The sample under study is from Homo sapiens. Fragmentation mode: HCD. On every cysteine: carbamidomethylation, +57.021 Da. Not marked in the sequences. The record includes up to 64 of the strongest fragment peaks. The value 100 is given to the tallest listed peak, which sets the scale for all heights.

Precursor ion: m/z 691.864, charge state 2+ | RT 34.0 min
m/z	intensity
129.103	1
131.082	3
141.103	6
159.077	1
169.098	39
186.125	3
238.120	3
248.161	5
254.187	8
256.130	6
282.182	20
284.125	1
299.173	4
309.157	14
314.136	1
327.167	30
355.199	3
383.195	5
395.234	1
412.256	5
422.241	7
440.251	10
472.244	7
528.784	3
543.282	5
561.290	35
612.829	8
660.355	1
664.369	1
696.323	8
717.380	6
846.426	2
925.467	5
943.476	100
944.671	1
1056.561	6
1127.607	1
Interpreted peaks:
- y1-H2O, 129.103
- a2, 131.082
- int. AP-CO, 141.103
- b2, 159.077
- int. AP, 169.098
- b3-H2O, 238.120
- y2, 248.161
- b3, 256.130
- int. PAI, 282.182
- int. PEG, 284.125
- a4, 299.173
- b4-H2O, 309.157
- int. PTD, 314.136
- b4, 327.167
- int. GVPT, 355.199
- int. PEGV, 383.195
- a5, 412.256
- b5-H2O, 422.241
- b5, 440.251
- y9++, 472.244
- y10++, 528.784
- y5-H2O, 543.282
- y5, 561.290
- y12++, 612.829
- y6, 660.355
- y7, 717.380
- y8, 846.426
- y9-H2O, 925.467
- y9, 943.476
- y10, 1056.561
- y11, 1127.607
ID: SAPAIPEGVPTDTK
Posterior probability: 99%
Mods: none
Monoisotopic mass: 1381.7089 Da
Intensity explained: 94%
Bond coverage: 9 of 13
Source protein: Charged multivesicular body protein 5 (CHMP5, Q9NZZ3)
Observed mass: 1381.713 Da
Order not shown by the fragments: S1-A2, P10-D12, T13-K14